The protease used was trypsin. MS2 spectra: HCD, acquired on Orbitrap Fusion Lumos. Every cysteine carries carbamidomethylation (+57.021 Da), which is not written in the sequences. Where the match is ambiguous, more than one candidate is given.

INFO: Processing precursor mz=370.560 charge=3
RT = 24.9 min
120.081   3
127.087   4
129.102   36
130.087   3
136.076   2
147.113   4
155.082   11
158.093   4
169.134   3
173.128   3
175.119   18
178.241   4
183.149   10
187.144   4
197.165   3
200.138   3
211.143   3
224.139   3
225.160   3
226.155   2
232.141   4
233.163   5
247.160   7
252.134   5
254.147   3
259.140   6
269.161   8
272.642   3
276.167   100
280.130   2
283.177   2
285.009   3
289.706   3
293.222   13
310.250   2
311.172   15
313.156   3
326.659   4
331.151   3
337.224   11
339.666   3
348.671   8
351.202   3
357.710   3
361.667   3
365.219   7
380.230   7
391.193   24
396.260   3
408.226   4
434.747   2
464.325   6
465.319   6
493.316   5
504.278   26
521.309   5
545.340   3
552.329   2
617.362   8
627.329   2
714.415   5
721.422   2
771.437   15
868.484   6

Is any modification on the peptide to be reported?
The answer is no.

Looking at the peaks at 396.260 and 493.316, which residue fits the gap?
A residue mass of 97.053, that of proline (P), matches the observed gap of 97.056.

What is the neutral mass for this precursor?
The neutral mass is 1108.658 Da, from (m/z − 1.00728) × 3.

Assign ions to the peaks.
| m/z | ion |
|---|---|
| 276.167 | y2 |
| 504.278 | y4 |
| 391.193 | y3 |
| 175.119 | y1 |
| 771.437 | y7 |
| 155.082 | internal PG |
| 183.149 | internal PI-CO |
| 617.362 | y5 |
| 247.160 | b5++ |
| 380.230 | internal KPGP |
| 365.219 | internal PGPI |
| 259.140 | y2-NH3 |
| 868.484 | y8 |
| 465.319 | a5 |
| 493.316 | b5 |
| 714.415 | y6 |
| 252.134 | internal PGP |
| 158.093 | y1-NH3 |
| 127.087 | internal PG-CO |
| 357.710 | y6++ |
| 396.260 | b4 |
| 225.160 | b2-NH3 |
| 211.143 | internal PI |
| 226.155 | internal KP |
| 283.177 | internal KPG |
| 434.747 | y8++ |

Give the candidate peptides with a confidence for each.
IKPGPILDTR (confidence 99%)

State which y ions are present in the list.
y1, y2, y3, y4, y5, y6, y7 and y8.

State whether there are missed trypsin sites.
None present.

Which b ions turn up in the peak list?
b4 and b5.